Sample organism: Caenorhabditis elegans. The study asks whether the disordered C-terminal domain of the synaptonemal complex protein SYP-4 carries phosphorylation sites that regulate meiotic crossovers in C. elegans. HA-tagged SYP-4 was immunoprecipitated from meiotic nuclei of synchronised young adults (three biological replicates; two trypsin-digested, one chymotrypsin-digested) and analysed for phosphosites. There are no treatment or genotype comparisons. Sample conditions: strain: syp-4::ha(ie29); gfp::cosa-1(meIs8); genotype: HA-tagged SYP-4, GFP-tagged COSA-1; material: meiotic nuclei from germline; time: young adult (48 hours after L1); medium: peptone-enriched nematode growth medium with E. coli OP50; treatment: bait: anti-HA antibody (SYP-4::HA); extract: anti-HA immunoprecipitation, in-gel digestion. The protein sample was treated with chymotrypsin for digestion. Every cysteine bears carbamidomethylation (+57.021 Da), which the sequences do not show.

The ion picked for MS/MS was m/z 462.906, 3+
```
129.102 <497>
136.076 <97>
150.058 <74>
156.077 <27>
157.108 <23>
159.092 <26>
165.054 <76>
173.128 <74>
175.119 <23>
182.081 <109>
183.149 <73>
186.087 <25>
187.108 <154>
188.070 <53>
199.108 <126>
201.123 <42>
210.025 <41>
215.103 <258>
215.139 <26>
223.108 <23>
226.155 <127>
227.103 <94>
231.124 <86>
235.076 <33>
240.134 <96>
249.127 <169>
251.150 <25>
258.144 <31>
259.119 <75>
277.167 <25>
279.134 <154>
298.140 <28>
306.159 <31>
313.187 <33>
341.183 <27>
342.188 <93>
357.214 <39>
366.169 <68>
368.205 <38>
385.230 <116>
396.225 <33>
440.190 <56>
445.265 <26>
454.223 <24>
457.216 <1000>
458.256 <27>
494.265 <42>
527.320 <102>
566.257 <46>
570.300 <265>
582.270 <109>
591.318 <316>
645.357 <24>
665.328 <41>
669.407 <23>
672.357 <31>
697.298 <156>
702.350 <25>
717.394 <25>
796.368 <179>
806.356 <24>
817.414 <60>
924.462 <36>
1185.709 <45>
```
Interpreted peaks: [(279.134, "y2 +M(ox)L"), (366.169, "y3 +S"), (494.265, "y4 +K"), (591.318, "y5 +P"), (817.414, "y7 +PE"), (342.188, "b3 +RGQ"), (457.216, "b4 +D"), (570.300, "b5 +L"), (215.139, "y2-64"), (527.320, "y5-64"), (702.350, "y6-18"), (440.190, "b4-17"), (313.187, "int(PKS)")]
Peptide matches: {"RGQDLPEPKSM(ox)L": "99%"}
Mods: oxidation on M11
Chemical formula: C58H99N17O20S
Monoisotopic mass: 1385.6973 Da
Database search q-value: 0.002
From protein: GB1/RHD3-type G domain-containing protein (atln-1, Q9BMU4)
Location: 348-359
Protein's organism: Caenorhabditis elegans